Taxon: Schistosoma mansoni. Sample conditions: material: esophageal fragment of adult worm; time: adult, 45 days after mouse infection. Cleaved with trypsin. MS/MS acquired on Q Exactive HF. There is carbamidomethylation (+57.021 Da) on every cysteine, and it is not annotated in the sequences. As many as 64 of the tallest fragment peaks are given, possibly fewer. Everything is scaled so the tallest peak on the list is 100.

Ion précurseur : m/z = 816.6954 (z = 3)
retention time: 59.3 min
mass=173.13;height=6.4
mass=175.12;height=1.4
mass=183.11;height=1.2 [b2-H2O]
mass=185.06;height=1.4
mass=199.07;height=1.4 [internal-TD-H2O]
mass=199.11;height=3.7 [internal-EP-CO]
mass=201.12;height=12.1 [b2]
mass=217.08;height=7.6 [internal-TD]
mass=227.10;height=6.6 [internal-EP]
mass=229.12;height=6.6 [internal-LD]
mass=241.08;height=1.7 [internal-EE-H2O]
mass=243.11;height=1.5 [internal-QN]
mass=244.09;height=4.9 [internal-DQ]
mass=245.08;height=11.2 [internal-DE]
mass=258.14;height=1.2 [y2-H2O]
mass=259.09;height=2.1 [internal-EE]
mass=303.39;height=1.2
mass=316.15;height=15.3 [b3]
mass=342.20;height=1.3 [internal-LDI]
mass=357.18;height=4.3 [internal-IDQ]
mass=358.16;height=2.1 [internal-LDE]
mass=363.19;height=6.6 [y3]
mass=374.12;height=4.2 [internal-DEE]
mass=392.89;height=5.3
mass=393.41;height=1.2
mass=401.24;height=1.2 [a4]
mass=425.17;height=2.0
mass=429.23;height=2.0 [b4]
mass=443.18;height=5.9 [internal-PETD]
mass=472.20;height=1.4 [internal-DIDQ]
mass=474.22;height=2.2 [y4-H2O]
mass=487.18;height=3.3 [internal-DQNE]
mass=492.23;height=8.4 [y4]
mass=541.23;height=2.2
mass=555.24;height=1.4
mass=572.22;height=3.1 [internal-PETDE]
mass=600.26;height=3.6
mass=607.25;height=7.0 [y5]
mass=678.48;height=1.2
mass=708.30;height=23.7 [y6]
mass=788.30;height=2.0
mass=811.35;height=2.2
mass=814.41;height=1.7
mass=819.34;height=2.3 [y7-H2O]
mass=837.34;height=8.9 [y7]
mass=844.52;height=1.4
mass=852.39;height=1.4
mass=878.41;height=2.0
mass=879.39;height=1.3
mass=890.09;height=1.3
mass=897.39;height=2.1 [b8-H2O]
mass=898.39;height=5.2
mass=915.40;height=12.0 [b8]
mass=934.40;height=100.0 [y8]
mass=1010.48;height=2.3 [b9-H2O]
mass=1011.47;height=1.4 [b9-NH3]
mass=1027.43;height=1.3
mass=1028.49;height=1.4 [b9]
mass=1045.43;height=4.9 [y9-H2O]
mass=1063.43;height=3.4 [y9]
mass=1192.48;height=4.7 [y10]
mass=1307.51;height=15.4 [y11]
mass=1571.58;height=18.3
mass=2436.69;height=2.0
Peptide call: SLDIDQNELLDEEPETDESEK
Probability: 99%
Monoisotopic mass: 2447.0711 Da
Precursor error: -2.8 ppm
Bonds covered: 14 of 20
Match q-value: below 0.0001
Precursor neutral mass: 2447.064 Da
Order taken from the database: S1-L2, D5-E8, S19-K21